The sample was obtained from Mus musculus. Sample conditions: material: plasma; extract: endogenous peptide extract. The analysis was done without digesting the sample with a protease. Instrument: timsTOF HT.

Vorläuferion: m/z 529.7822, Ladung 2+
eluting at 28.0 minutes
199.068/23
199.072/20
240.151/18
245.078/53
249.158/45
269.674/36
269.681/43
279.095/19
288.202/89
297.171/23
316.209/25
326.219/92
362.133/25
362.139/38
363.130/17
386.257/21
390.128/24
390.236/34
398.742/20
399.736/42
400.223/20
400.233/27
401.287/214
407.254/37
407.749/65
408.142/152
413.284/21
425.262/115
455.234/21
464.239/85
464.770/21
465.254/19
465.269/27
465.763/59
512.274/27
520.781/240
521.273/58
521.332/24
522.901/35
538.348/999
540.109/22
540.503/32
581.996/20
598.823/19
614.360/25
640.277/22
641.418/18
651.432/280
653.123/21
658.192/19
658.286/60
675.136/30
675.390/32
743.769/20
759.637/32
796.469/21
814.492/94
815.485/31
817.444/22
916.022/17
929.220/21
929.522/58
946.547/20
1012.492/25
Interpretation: EDYIHIRI
Probability: 90%
Mods: none
Elemental formula: C48H75N13O14
Calculated monoisotopic mass: 1057.5556 Da
Precursor mass error: -5.5 ppm
Matched intensity: 69%
Cleavages seen: 7 of 7
Assigned peaks: 288.202 = y2 +RI, 401.287 = y3 +I, 538.348 = y4 +H, 269.674 = y4²⁺, 651.432 = y5 +I, 326.219 = y5²⁺, 814.492 = y6 +Y, 407.749 = y6²⁺, 929.522 = y7 +D, 465.269 = y7²⁺, 245.078 = b2 +ED, 408.142 = b3 +Y, 658.286 = b5 +IH, 464.239 = b7²⁺ +IR, 390.128 = b3-H2O, 640.277 = b5-H2O, 455.234 = b7-H2O²⁺, 520.781 = prec-H2O²⁺, 521.273 = prec-NH3²⁺, 407.254 = int(HIR)